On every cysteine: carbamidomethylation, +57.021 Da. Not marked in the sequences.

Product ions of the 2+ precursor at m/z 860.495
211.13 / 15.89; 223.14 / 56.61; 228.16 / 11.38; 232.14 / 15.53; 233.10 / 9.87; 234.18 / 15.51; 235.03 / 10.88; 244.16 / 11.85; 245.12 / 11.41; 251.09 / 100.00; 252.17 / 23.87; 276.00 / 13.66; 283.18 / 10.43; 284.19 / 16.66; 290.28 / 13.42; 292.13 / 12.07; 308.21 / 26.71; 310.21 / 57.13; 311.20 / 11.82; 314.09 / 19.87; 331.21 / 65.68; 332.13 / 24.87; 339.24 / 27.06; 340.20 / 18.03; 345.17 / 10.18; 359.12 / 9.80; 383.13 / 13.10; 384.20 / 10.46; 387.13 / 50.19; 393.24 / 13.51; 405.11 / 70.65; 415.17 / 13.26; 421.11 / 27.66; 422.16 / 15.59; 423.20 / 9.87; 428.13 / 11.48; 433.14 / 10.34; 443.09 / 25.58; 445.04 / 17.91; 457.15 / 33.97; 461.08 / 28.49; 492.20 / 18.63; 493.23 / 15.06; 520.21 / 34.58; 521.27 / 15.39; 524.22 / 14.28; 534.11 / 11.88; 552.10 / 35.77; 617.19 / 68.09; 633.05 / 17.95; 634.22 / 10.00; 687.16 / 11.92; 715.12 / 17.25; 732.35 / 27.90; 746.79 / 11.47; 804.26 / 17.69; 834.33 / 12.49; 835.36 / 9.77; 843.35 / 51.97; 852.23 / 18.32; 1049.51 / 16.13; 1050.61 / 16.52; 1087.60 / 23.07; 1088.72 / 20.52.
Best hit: HLGLVLGNLASSLNPSK - confident
PTMs: none; Chemical formula: C76H130N22O23; Calculated mass: 1718.9679 Da; Intensity explained: 34%; Backbone bonds with an ion: 10 of 16; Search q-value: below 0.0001; Source protein: Glucokinase (glcK, P54495); Protein's organism: Bacillus subtilis; Neutral mass: 1718.975 Da; Residues whose order the peaks leave open: H1-L2, G7-N8, L9-A10, S11-L13, S16-K17
Annotation: 223.14 -> a2 | 234.18 -> y2 | 251.09 -> b2 | 290.28 -> b3-H2O | 308.21 -> b3 | 314.09 -> y3-NH3 | 331.21 -> y3 | 421.11 -> b4 | 428.13 -> y4-NH3 | 445.04 -> y4 | 492.20 -> a5 | 520.21 -> b5 | 521.27 -> b5 iso1 | 732.35 -> y7 | 804.26 -> b8 | 1087.60 -> y11

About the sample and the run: The biological material was derived from Bacillus subtilis subsp. subtilis NCIB 3610 = ATCC 6051 = DSM 10. Conditions of this sample: strain: NCIB 3610; material: pellicle biofilm cells; time: 32 h. The protein sample was treated with trypsin for digestion. The experiment used HCD for fragmentation. Fragment tolerance: 0.5 m/z.